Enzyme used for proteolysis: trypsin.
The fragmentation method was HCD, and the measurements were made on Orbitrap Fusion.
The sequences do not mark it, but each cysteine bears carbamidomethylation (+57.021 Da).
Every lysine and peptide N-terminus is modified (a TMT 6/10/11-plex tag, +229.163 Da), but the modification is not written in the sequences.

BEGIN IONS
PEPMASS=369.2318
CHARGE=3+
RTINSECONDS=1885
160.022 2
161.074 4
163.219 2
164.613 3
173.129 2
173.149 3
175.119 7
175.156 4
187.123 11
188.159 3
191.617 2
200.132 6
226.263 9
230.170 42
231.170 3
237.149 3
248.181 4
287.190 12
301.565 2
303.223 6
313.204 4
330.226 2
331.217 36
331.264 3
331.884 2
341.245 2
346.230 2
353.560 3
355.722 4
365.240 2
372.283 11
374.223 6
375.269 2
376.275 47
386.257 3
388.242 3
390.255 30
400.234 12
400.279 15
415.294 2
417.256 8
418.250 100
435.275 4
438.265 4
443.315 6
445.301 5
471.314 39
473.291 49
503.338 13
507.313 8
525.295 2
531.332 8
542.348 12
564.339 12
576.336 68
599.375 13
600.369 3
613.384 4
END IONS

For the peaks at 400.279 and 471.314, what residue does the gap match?
A residue mass of 71.037, that of alanine (A), matches the observed gap of 71.035.

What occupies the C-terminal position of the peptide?
K (lysine).

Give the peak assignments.
* 376.275 = y1 +K
* 507.313 = y2 +M
* 564.339 = y3 +G
* 287.190 = b1 +G
* 400.279 = b2 +I
* 471.314 = b3 +A
* 542.348 = b4 +A
* 599.375 = b5 +G
* 372.283 = a2
* 443.315 = a3
* 230.170 = whole tag

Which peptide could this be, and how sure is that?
{"GIAAGMK": "98%"}

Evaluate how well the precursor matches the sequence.
The computed m/z is 369.2316; the error is therefore +0.4 ppm.